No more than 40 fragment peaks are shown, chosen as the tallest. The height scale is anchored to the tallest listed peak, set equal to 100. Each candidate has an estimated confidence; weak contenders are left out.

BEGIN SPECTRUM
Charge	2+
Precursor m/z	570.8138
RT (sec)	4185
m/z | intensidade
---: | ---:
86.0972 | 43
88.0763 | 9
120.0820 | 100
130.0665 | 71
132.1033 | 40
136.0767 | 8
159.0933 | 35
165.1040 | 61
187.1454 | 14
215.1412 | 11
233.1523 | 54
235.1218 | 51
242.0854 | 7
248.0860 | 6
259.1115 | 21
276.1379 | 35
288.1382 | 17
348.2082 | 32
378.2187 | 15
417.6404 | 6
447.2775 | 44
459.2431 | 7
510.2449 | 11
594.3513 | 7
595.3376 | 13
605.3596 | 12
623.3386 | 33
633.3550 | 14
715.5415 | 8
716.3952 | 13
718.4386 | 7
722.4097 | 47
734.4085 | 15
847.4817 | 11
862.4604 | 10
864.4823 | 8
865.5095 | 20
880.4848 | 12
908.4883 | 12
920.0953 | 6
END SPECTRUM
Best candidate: FQPHLVWTL, probability 99%
Molecular formula: C57H81N13O12
Mass error: +0.2 ppm
Intensity explained: 66%
Bond coverage: 5 of 8
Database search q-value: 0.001
Residues the ladder does not order: F1-Q2, P3-L5
Peak identities: y1 (132.1033) | y2 (233.1523) | y7 (865.5095) | b2 (276.1379) | b5 (623.3386) | b6 (722.4097) | b7 (908.4883) | y2-H2O (215.1412) | b2-NH3 (259.1115) | internal PH (235.1218) | internal WT (288.1382) | internal PHL (348.2082) | internal PHLV (447.2775) | internal PHLVW (633.3550) | internal PHLVWT (734.4085) | immonium L/I (86.0972) | immonium F (120.0820) | immonium W (159.0933)

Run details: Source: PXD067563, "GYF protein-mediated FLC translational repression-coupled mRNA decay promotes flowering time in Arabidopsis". In terms of species, the sample is from Arabidopsis thaliana. Recorded for this sample: material: seedlings; time: 1 week old; genotype: wild type; treatment: GFP-Trap pull-down; extract: GFP-Trap immunoprecipitate, on-bead digest. The digestion used trypsin. Mass spectrometer Orbitrap Eclipse, fragmentation HCD.